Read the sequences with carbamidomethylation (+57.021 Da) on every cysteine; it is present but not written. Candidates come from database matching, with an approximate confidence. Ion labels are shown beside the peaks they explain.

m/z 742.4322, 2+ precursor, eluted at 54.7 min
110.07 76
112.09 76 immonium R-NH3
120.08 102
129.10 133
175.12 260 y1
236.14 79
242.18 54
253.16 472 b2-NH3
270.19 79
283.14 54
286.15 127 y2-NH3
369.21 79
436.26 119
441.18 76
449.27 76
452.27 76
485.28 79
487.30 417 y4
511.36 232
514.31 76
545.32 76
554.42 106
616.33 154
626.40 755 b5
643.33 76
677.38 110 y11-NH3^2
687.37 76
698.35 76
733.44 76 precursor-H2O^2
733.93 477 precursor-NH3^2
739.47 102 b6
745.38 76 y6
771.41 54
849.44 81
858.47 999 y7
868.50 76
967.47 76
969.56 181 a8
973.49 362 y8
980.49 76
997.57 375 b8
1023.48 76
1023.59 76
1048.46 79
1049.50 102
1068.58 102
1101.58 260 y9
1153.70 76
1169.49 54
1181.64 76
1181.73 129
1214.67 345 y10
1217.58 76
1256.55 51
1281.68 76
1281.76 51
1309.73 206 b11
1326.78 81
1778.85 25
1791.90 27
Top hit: LRIKDLEEALQR (confidence 99%)
Mods: none
Molecular formula: C64H114N20O20
Calculated monoisotopic mass: 1482.8518 Da
Mass error: -1.3 ppm
Bonds covered: 7 of 11
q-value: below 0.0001
Stretches of unproven order: L1-R2, A9-Q11

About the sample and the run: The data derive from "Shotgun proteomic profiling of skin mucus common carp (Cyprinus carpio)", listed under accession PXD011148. In terms of species, the sample is from Cyprinus carpio. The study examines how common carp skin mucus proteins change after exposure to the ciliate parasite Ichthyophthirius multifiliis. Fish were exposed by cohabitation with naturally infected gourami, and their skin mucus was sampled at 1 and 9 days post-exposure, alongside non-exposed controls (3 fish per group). Digested with trypsin. Mass spectrometer: TripleTOF 5600.